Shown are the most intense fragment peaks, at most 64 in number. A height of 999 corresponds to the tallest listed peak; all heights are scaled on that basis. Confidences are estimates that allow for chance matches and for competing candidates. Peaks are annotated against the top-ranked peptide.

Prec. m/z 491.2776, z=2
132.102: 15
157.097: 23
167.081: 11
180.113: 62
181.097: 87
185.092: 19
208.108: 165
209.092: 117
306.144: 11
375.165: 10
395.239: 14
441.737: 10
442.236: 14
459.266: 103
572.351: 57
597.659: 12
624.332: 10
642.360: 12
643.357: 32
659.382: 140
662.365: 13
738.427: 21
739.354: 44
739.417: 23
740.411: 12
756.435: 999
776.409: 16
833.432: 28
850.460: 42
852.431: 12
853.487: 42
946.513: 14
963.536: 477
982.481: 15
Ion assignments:
756.435: y7
208.108: b2-18
659.382: y6
209.092: b2-17
459.266: y4
572.351: y5
850.460: b8
853.487: y8
833.432: b8-17
157.097: internal PS-28
738.427: y7-18
185.092: internal PS
776.409: b7-17
132.102: y1
442.236: y4-17
662.365: b6-17
642.360: y6-17
167.081: internal PS-18
306.144: b3-17
Shortlist: {"QPPSIRNGL": 0.99}
Modifications: none; Theoretical neutral mass: 980.5403 Da; Precursor error: +0.3 ppm; Backbone bonds with an ion: 6 of 8; Taxon: Homo sapiens; Observed mass: 980.541 Da; Order not fixed by the main ion series: R6-G8

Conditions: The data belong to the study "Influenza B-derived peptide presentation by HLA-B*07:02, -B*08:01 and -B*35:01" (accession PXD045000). The origin of the sample is Homo sapiens. Experimental condition: strain: C1R.B*07:02; material: B-lymphoblastoid cells; genotype: transfected with HLA-B*07:02; treatment: uninfected; extract: HLA class I peptides immunopurified with W6/32 antibody; fraction: pool 3. Digestion: none; peptides measured without protease treatment. Mass spectrometer: Q Exactive.